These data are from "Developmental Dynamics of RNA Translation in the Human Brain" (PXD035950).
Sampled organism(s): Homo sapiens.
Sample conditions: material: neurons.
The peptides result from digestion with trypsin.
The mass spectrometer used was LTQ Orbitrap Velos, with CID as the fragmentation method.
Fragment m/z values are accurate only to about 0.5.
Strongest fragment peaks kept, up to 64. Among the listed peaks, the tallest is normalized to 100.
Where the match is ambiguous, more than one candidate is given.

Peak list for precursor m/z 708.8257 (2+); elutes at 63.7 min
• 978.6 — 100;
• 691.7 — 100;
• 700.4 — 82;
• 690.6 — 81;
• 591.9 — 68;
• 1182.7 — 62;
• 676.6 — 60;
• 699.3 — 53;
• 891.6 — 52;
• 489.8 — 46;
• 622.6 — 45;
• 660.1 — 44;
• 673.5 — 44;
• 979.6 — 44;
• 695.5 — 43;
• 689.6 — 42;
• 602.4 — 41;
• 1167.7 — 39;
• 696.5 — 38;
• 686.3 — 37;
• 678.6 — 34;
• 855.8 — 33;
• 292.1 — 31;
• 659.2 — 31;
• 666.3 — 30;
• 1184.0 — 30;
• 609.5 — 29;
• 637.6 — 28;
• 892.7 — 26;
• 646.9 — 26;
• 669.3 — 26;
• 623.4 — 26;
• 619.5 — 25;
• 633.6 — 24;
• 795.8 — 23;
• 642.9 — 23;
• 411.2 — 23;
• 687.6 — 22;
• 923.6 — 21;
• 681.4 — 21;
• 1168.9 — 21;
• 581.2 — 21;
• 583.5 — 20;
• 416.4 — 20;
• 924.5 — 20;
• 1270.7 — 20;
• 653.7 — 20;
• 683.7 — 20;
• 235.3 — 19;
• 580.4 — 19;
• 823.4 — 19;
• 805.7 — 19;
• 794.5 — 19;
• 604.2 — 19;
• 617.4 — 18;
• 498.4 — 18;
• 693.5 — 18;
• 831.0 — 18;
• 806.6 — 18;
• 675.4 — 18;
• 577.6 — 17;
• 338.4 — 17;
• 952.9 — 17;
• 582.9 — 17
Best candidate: AYGFSC[Propionamide]DGEGVLK
Chance of being right: 99%
Also possible: nothing close
Molecular formula: C62H93N15O21S | Calculated mass: 1415.6391 Da | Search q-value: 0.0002 | Protein: Protein C10 (C12orf57, Q99622) | Order not fixed by the main ion series: C6-D7, G8-E9, G10-L12
Fragment assignments:
y4: 416.4
y6: 602.4
y8: 891.6
y9: 978.6
y9^2: 489.8
y11: 1182.7
y11^2: 591.9
y12^2: 673.5
b2: 235.3
b3: 292.1
b12: 1270.7
a5: 498.4
y8 iso1: 892.7
y9 iso1: 979.6